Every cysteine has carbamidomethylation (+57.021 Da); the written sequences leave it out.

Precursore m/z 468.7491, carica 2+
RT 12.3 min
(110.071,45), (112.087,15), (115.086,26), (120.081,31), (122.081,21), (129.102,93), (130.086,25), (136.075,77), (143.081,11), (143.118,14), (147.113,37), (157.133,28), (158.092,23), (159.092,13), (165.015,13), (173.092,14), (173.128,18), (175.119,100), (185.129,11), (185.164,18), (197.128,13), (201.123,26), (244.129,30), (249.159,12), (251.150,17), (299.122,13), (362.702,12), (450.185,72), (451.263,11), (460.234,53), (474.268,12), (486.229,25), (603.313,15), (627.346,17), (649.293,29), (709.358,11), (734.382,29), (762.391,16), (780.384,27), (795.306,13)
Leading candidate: RAEEYLR
Assignment confidence: 0.95
Not ruled out: none found
Modified residues: none
Formula: C40H65N13O13
Theoretical neutral mass: 935.4825 Da
Precursor mass error: +1.2 ppm
Explained intensity: 38%
Residues the ladder does not order: none
What each peak is: 175.119: y(1)+ | 451.263: y(3)+ | 709.358: y(5)+ | 780.384: y(6)+ | 486.229: b(4)+ | 649.293: b(5)+ | 762.391: b(6)+ | 158.092: y(1)-NH3+ | 734.382: a(6)+ | 460.234: prec-NH3++ | 112.087: R-NH3 immonium | 136.075: Y immonium

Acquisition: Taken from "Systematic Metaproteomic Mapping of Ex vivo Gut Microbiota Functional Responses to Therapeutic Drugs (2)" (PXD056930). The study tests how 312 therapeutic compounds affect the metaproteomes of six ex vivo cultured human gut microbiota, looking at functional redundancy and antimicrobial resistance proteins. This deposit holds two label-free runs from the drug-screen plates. Sample conditions: organism: human gut metagenome; material: feces (ex vivo cultured gut microbiota). Protease: trypsin. For these measurements the instrument was Orbitrap Exploris 480 and fragmentation was done by HCD.